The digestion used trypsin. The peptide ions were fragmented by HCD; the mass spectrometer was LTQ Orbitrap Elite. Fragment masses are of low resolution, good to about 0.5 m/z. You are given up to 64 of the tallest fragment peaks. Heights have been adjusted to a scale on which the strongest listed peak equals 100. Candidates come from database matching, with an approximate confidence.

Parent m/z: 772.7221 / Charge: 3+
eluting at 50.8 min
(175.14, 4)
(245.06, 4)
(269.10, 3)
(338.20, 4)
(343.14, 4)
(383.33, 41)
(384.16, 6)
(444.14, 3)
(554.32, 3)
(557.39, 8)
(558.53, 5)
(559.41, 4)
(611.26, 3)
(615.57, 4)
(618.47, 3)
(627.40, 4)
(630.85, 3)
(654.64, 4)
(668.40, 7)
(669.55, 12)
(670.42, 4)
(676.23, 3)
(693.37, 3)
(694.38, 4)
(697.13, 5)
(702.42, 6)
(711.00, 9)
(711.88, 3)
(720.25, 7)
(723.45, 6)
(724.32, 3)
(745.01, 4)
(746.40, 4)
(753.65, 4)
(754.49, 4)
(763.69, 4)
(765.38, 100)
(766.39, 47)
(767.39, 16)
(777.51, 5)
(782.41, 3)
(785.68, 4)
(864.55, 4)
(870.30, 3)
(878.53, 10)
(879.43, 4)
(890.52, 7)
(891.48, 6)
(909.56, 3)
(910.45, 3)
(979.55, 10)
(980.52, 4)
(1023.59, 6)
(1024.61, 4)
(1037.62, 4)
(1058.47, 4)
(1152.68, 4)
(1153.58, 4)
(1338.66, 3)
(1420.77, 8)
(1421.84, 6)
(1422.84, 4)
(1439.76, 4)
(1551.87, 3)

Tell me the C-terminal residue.
R, that is, arginine.

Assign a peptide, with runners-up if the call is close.
KDVTIYGLFDNATIPGGSEYR
How sure: 99%

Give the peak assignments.
175.14 is y1+, 338.20 is y2+, 554.32 is y4+, 611.26 is y5+, 668.40 is y6+, 765.38 is y7+, 383.33 is y7++, 878.53 is y8+, 979.55 is y9+, 343.14 is b3+, 557.39 is b5+, 777.51 is b7+, 890.52 is b8+, 1037.62 is b9+, 1152.68 is b10+, 669.55 is b12++, 1551.87 is b14+, 702.42 is b6-H2O+, 1420.77 is b13-H2O+, 711.00 is b13-H2O++, 766.39 is y7+ isotope, 879.43 is y8+ isotope, 980.52 is y9+ isotope, 1421.84 is b13-H2O+ isotope